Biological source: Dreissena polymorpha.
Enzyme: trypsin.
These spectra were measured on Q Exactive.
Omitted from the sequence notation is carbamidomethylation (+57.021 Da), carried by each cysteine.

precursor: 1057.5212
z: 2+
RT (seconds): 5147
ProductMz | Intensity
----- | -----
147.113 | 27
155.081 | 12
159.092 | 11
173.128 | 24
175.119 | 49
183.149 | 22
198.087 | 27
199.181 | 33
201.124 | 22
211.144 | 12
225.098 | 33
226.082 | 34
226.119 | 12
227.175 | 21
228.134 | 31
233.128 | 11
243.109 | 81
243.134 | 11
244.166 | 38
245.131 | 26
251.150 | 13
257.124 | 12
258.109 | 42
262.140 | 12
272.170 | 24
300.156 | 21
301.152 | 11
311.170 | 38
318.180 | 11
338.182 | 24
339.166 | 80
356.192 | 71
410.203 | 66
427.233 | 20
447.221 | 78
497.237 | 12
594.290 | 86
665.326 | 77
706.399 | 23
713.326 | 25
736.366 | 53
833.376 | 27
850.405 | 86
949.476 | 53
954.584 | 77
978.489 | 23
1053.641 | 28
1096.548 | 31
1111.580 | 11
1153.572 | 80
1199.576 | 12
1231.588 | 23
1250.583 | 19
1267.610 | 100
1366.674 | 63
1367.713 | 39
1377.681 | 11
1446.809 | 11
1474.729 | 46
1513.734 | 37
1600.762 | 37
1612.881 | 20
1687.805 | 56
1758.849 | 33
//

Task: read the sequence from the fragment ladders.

Precursor m/z 1057.5212 at 2+ works out to 2113.028 Da neutral mass.

y ions: C-terminus first, starting mass water plus a proton (19.018):
y1 147.113: +128.095 = K
y2 262.140: +115.027 = D
y4 447.221: +185.081 = a gap that may be A + N, or G + Q (this step gives no order)
y5 594.290: +147.069 = F
y6 665.326: +71.036 = A
y7 736.366: +71.040 = A
y8 850.405: +114.039 = N
y9 949.476: +99.071 = V
y10 1096.548: +147.072 = F
y11 1153.572: +57.024 = G
y12 1267.610: +114.038 = N
y13 1366.674: +99.064 = V
y14 1513.734: +147.060 = F
y15 1600.762: +87.028 = S
y16 1687.805: +87.043 = S
y17 1758.849: +71.044 = A
End of the y ladder to MH+: 355.19 = a gap of unknown composition

b series from the N-terminal end, starting value H+ (1.007):
b2 243.109: +242.102 = a gap that may be N + Q (this step gives no order)
b3 356.192: +113.083 = L/I
b4 427.233: +71.041 = A

Partial sequence: [242.102 Da]LASSFVNGFVNAAF[185.081 Da]DK. Each L may be isoleucine.

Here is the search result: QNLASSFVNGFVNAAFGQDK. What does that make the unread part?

The gap of 242.102 is QN, calculated 242.102.
The gap of 185.081 is GQ, calculated 185.080.
Whole peptide: calculated 2113.023 Da, measured 2113.028.

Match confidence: confident
What each peak is:
147.113  y1
225.098  b2-H2O
226.082  b2-NH3
228.134  int. NL
243.109  b2
257.124  int. NAA
262.140  y2
338.182  b3-H2O
339.166  b3-NH3
356.192  b3
410.203  b4-NH3
427.233  b4
447.221  y4
497.237  b5-NH3
594.290  y5
665.326  y6
736.366  y7
833.376  y8-NH3
850.405  y8
949.476  y9
1096.548  y10
1153.572  y11
1250.583  y12-NH3
1267.610  y12
1366.674  y13
1513.734  y14
1600.762  y15
1687.805  y16
1758.849  y17